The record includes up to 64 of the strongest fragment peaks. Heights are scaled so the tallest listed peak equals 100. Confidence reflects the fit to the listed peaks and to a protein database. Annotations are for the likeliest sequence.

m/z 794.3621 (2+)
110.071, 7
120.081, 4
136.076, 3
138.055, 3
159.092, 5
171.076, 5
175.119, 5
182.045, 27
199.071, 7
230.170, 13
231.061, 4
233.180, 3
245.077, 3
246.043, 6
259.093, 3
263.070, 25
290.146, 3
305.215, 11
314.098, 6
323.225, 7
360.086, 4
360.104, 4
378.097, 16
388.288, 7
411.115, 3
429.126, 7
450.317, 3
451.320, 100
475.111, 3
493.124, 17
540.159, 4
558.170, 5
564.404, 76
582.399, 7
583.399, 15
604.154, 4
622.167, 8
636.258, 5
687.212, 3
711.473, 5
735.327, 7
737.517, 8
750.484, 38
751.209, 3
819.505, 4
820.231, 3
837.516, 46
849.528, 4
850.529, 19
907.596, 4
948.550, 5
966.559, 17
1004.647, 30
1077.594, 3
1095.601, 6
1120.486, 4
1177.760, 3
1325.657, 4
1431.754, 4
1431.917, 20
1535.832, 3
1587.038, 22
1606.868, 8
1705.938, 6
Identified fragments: 159.09 imm(W), 199.07 b(2)-CH4SO, 231.06 internal DD, 245.08 internal DE, 259.09 internal EE, 263.07 b(2), 305.22 whole tag, 314.10 b(3)-CH4SO, 360.09 b(3)-H2O, 360.10 internal DDE, 378.10 b(3), 429.13 b(4)-CH4SO, 451.32 y(1), 475.11 b(4)-H2O, 493.12 b(4), 558.17 b(5)-CH4SO, 564.40 y(2), 604.15 b(5)-H2O, 622.17 b(5), 687.21 b(6)-CH4SO, 750.48 y(3), 751.21 b(6), 819.51 y(4)-H2O, 820.23 b(7)-H2O, 837.52 y(4), 948.55 y(5)-H2O, 966.56 y(5), 1077.59 y(6)-H2O, 1095.60 y(6), 1325.66 y(8)
Candidate peptides:
1. DM[Oxidation]DDEESWIK[TMTpro] (prob. 99%)
Mods: oxidation on M2 and a TMTpro tag on K10 | Molecular formula: C61[13C]7H103N13[15N]2O26S | Mass error: +0.1 ppm | Explained intensity: 61%

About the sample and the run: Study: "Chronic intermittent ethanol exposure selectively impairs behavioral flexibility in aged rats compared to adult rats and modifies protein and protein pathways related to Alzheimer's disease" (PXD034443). In terms of species, the sample is from Rattus norvegicus. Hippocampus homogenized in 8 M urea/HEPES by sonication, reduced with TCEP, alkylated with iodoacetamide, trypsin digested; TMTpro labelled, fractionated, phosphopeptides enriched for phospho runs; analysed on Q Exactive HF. Conditions of this sample: material: hippocampus; time: young adult (8 weeks old at start); tmt mix: ethanol gavage and water gavage rats; fraction: 2. For digestion, trypsin was used. Data were collected on Q Exactive HF.